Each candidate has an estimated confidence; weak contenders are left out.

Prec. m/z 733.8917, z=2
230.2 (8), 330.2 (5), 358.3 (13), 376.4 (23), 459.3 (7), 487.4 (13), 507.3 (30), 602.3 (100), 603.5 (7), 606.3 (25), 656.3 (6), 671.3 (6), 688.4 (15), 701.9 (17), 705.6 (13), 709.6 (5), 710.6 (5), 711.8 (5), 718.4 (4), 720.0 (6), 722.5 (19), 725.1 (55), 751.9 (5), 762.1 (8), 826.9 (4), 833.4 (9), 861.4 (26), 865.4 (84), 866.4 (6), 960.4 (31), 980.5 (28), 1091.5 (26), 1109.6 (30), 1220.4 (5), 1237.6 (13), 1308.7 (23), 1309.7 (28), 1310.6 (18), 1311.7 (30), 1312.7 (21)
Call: [+229.1629]-QEDC[+57.0215]VVMK[+229.1629]
How sure: confident
Next best: n/a
PTMs: a TMT 6/10/11-plex tag on the N-terminus, carbamidomethylation on C4 and a TMT 6/10/11-plex tag on K8
Precursor mass error: +0.9 ppm
Explained intensity: 70%
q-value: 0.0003
Protein match: Macrophage mannose receptor 1 (Mrc1, Q61830)
Precursor neutral mass: 1465.769 Da
What each peak is: 602.3 -> b3+, 865.4 -> y5+, 725.1 -> precursor-H2O++, 960.4 -> b6+, 1109.6 -> y7+, 507.3 -> y2+, 980.5 -> y6+, 1091.5 -> b7+, 861.4 -> b5+, 606.3 -> y3+, 376.4 -> y1+, 688.4 -> y4-NH3+, 487.4 -> b2+, 358.3 -> b1+, 705.6 -> y4+, 833.4 -> a5+, 762.1 -> b4+, 459.3 -> a2+, 866.4 -> y5+ isotope, 330.2 -> a1+

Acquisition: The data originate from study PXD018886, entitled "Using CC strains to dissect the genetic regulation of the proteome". The sample comes from Mus musculus. Sample details: material: liver; strain: Collaborative Cross inbred strains (mixed); mixed: 10 Collaborative Cross mice of both sexes plus pooled reference channel. The sample was digested using trypsin. Instrument and fragmentation method: Orbitrap Fusion Lumos, CID. The fragment scans are low resolution (about ±0.5 m/z).